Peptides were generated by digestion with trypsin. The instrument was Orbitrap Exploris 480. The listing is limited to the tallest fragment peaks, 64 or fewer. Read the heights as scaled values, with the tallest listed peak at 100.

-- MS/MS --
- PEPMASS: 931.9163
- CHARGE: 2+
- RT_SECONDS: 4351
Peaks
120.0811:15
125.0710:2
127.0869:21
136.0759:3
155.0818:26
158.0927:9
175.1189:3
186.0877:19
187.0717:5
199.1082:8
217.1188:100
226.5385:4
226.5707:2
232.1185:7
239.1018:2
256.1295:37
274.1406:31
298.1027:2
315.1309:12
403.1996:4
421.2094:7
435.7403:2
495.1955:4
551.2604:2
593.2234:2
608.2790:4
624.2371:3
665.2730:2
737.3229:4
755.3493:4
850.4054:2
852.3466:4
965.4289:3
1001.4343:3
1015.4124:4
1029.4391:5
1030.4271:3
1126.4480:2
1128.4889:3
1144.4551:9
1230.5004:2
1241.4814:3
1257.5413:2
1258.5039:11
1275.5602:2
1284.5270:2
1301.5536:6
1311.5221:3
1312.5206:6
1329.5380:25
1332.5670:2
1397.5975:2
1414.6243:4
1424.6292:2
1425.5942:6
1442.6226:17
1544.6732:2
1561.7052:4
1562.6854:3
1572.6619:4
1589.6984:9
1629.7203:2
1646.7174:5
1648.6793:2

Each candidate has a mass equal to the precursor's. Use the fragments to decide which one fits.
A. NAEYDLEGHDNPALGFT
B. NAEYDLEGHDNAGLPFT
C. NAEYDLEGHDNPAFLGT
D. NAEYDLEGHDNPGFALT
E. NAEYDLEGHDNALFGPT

(E)

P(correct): 0.99
Peaks accounted for: 217.1188 -> y2+ +PT, 274.1406 -> y3+ +G, 421.2094 -> y4+ +F, 186.0877 -> b2+ +NA, 315.1309 -> b3+ +E, 593.2234 -> b5+ +YD, 1029.4391 -> b9+, 1144.4551 -> b10+ +D, 1258.5039 -> b11+ +N, 1329.5380 -> b12+ +A, 665.2730 -> b12++, 1442.6226 -> b13+ +L, 1589.6984 -> b14+ +F, 1646.7174 -> b15+ +G, 199.1082 -> y2-H2O+, 256.1295 -> y3-H2O+, 403.1996 -> y4-H2O+, 298.1027 -> b3-NH3+, 1126.4480 -> b10-H2O+, 1241.4814 -> b11-NH3+, 1311.5221 -> b12-H2O+, 1312.5206 -> b12-NH3+, 1425.5942 -> b13-NH3+, 1572.6619 -> b14-NH3+, 158.0927 -> a2+, 1001.4343 -> a9+, 1230.5004 -> a11+, 1414.6243 -> a13+, 1561.7052 -> a14+, 127.0869 -> int GP-CO, 155.0818 -> int GP, 187.0717 -> int EG, 120.0811 -> imm(F), 136.0759 -> imm(Y)